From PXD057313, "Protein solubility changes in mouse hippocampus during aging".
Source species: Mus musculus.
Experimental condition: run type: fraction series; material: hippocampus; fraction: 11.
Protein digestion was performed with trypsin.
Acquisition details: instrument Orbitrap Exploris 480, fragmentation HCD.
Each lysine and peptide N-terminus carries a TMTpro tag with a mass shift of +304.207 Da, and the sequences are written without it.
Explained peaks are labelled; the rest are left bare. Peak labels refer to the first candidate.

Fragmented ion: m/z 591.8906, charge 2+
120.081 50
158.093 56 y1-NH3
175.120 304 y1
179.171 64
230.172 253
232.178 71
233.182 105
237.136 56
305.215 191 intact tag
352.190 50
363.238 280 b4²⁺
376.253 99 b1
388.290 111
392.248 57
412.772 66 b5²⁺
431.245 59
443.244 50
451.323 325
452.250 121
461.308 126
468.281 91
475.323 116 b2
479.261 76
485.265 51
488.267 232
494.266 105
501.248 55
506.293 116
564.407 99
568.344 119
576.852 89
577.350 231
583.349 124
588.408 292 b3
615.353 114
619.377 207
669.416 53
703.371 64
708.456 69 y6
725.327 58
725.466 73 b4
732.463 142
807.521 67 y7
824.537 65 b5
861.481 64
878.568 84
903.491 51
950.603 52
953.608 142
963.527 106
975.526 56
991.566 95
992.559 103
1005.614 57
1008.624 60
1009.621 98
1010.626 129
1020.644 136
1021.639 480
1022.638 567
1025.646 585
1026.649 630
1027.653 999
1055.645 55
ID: AVLHVALR
Probability correct: 0.99
PTMs: only the fixed ones
Chemical formula: C48[13C]7H96N14[15N]2O12
Monoisotopic mass: 1181.7569 Da
Precursor error: +8.2 ppm
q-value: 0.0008
Observed mass: 1181.767 Da
Order taken from the database: A6-L7